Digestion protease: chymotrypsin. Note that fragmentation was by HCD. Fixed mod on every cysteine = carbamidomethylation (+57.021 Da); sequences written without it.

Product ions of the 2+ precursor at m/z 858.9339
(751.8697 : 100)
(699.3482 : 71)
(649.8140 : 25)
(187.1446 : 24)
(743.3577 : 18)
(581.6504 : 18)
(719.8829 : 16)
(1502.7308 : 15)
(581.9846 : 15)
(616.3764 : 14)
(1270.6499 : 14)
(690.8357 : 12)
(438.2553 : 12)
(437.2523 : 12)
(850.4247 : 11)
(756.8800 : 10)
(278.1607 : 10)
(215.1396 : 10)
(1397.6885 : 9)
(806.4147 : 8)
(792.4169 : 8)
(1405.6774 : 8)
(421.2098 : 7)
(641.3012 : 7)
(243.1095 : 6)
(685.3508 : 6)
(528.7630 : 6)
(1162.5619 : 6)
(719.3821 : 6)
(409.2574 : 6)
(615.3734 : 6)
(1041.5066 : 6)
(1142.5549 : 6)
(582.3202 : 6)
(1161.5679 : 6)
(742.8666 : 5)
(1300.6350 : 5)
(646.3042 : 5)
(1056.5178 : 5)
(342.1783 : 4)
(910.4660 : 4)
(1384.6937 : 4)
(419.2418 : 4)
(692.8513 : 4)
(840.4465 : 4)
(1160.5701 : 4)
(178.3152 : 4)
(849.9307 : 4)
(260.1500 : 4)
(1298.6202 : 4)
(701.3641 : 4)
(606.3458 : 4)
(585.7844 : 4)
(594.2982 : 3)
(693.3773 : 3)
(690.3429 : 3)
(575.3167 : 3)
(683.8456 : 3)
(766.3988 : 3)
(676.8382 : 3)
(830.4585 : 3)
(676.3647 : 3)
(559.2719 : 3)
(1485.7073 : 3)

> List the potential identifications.
  TLPPSREEMTKNQVS 99%

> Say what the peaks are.
575.3167,y5
676.3647,y6 +T
1405.6774,y12
1502.7308,y13 +P
751.8697,y13²⁺
215.1396,b2 +TL
910.4660,b8
1041.5066,b9 +M
1142.5549,b10 +T
1270.6499,b11 +K
1384.6937,b12 +N
692.8513,b12²⁺
756.8800,b13²⁺ +Q
806.4147,b14²⁺ +V
646.3042,y11-NH3²⁺
1485.7073,y13-NH3
742.8666,y13-H2O²⁺
743.3577,y13-NH3²⁺
683.8456,b12-H2O²⁺
187.1446,a2
849.9307,parent-H2O²⁺
850.4247,parent-NH3²⁺
243.1095,int(NQ)
342.1783,int(NQV)